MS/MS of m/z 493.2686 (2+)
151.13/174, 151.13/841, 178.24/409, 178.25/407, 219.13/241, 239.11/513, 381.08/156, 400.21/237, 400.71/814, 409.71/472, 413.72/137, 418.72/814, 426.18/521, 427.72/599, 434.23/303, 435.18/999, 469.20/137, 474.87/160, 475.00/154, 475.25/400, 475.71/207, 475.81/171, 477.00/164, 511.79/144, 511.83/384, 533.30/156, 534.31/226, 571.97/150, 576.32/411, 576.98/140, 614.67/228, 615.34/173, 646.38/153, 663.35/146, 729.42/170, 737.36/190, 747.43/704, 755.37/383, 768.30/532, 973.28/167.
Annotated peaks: 646.38 -> y6+, 747.43 -> y7+ +T, 239.11 -> b2+ +TH, 469.20 -> b4+ +TE, 755.37 -> b7+ +TGK, 427.72 -> b8++ +V, 729.42 -> y7-H2O+, 434.23 -> y8-NH3++, 737.36 -> b7-H2O+, 418.72 -> b8-H2O++
Putative peptide: THTETGKVL (confidence 99%)
Modified residues: none | Calculated mass: 984.5240 Da | Precursor error: -1.4 ppm | Backbone bonds with an ion: 5 of 8 | From protein: SWI/SNF-related matrix-associated actin-dependent regulator of chromatin subfamily A member 2 (SMARCA2, P51531) | Protein's organism: Homo sapiens | Order not fixed by the main ion series: T1-H2, T5-K7

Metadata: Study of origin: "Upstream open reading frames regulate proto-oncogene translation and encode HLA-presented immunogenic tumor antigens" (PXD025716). The sample material stems from Homo sapiens. Digestion protocol: none (no protease). Fragmentation technique: CID.